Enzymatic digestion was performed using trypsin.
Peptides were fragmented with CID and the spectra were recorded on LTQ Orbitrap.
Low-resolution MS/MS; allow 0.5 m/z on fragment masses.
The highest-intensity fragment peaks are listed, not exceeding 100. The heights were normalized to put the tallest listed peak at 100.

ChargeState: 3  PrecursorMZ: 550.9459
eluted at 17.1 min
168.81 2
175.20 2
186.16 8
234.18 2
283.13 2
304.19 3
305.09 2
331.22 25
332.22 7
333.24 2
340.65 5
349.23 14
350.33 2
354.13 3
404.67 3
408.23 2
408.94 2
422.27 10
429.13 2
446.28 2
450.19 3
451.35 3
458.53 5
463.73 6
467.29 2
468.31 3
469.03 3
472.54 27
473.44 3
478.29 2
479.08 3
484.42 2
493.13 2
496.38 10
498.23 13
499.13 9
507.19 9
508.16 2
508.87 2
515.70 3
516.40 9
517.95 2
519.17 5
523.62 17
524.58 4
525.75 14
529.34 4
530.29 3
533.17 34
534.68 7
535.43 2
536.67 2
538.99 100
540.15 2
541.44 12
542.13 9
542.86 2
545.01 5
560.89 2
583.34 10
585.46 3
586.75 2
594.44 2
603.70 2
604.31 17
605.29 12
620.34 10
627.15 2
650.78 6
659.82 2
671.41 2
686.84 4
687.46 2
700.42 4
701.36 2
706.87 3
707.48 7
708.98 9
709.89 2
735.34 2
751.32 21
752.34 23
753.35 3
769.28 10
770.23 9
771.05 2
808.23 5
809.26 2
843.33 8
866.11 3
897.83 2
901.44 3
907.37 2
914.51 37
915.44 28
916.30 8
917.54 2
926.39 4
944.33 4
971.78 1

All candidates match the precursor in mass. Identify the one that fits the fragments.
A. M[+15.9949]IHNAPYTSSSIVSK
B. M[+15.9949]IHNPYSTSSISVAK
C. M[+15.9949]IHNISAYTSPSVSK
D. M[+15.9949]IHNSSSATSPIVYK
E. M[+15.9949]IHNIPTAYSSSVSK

A fits best. Counting the matched b and y ions gives 24 for A, 7 for B, 10 for C, 11 for D and 10 for E.

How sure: 99%
Marked peaks:
- 446.28: y4
- 533.17: y5
- 620.34: y6
- 707.48: y7
- 404.67: y8 2+
- 752.34: y14 2+
- 583.34: b5
- 843.33: b7
- 422.27: b7 2+
- 944.33: b8
- 472.54: b8 2+
- 516.40: b9 2+
- 659.82: b12 2+
- 525.75: y10-H2O 2+
- 507.19: b9-H2O 2+